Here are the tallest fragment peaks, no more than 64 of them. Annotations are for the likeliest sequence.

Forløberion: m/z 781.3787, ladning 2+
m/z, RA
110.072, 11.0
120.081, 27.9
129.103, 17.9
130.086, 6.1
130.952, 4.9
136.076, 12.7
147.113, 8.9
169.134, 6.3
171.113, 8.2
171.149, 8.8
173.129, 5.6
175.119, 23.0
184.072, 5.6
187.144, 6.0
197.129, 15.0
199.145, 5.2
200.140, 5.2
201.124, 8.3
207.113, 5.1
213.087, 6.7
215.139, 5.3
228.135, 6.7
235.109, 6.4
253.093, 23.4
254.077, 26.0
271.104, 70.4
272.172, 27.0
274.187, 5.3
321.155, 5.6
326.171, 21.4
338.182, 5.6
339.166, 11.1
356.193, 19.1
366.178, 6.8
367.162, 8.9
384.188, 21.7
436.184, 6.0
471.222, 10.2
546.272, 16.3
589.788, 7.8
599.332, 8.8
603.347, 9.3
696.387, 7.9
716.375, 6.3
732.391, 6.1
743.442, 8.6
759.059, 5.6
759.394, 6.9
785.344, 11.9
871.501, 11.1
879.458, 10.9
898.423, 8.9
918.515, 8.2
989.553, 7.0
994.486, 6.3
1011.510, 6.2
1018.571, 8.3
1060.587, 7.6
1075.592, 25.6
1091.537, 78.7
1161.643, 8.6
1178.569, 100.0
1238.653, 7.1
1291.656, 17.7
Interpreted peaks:
- y1 +R, 175.12
- y5, 603.35
- y6 +E, 732.39
- y7 +F, 879.46
- y8 +D, 994.49
- y9 +P, 1091.54
- y9^2, 546.27
- y10 +S, 1178.57
- y10^2, 589.79
- y11 +I, 1291.66
- b2 +(+42.01)-NN, 271.10
- b3 +I, 384.19
- b4 +S, 471.22
- b2-H2O, 253.09
- b2-NH3, 254.08
- b3-H2O, 366.18
- b3-NH3, 367.16
- a3, 356.19
- int IS-CO, 173.13
- int NI-CO, 200.14
- int IS, 201.12
- int PD, 213.09
- int NI, 228.14
- F immonium, 120.08
Top candidate: (+42.01)-NNISPDFESVLER, 35%; alternatively anything else, 65%

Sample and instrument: The material is from Drosophila melanogaster. The sample: strain: S2R+; material: cells; genotype: control knockdown (lacZ dsRNA). Enzyme: trypsin. The measurements used Q Exactive Plus as the mass spectrometer and HCD for fragmentation.